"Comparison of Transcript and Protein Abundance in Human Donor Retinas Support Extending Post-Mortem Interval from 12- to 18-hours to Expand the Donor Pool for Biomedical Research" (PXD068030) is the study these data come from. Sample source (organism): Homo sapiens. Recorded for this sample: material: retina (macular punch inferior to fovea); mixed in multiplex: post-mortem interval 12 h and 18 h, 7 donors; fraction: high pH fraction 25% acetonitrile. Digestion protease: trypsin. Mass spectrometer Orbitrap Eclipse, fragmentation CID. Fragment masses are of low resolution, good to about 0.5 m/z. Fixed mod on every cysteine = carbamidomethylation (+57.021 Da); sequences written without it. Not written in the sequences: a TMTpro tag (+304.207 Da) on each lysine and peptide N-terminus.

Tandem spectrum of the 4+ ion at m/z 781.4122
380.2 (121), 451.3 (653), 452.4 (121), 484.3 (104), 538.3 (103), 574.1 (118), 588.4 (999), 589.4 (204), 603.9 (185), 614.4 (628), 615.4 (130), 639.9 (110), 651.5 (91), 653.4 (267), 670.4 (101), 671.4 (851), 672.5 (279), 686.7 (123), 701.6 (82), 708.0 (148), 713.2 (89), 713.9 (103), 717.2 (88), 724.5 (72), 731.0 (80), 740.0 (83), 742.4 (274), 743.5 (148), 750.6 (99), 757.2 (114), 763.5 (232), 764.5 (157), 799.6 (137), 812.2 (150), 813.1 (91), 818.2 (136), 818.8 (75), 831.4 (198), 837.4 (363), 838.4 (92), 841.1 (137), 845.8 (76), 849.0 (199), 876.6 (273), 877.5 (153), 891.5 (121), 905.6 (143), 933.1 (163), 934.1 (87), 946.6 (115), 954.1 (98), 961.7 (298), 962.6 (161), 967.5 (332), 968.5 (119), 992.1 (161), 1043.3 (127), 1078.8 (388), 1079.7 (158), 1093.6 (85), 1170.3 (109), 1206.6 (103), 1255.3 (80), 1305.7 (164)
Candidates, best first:
1. GPEPGPQPTMEGDVLDTLEALGYK | highly likely, 90%
Molecular formula: C126[13C]14H222N28[15N]4O45S
Theoretical neutral mass: 3121.6139 Da
Precursor mass error: +1.9 ppm
Matched intensity: 56%
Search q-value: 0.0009
Neutral mass: 3121.620 Da
Residues the ladder does not order: G1-E3, P4-G5, P6-Q7, P8-D13, L15-A20
Fragment matches: y1 = 451.3, y1 13C = 452.4, b3 = 588.4, b3 13C = 589.4, y2 = 614.4, y2 13C = 615.4, y3-H2O = 653.4, y3 = 671.4, y3 13C = 672.5, b5-H2O = 724.5, b5 = 742.4, b5 13C = 743.5, y11++ = 763.5, b13++ = 799.6, y5-H2O = 837.4, y5-H2O 13C = 838.4, b14++ = 849.0, b16-H2O++ = 954.1, b7 = 967.5, b7 13C = 968.5, y17++ = 1078.8, b20++ = 1170.3, b22++ = 1255.3